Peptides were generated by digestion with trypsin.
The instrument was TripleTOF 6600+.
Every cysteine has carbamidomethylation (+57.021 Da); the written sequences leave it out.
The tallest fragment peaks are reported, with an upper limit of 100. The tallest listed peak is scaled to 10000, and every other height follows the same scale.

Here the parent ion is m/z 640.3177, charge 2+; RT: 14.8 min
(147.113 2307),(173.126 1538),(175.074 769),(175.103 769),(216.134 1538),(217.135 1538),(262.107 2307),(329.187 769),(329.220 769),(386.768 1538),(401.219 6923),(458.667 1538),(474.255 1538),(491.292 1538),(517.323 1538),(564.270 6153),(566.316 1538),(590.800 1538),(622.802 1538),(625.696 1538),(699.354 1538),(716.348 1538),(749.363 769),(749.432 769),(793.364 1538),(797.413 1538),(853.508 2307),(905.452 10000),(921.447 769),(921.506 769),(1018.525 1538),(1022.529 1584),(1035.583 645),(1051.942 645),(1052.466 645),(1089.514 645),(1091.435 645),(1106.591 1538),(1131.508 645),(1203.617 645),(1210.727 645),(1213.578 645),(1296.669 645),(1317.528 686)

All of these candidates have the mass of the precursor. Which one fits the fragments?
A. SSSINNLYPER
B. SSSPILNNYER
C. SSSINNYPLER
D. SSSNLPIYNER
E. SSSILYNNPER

Candidate A, SSSINNLYPER. Number of matched b and y ions: 7 for A, 4 for B, 4 for C, 4 for D and 5 for E.

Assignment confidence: confident
Fragment ions:
b(2): 175.07
b(3): 262.11
y(3): 401.22
y(4): 564.27
b(7): 716.35
y(7): 905.45
y(8): 1018.53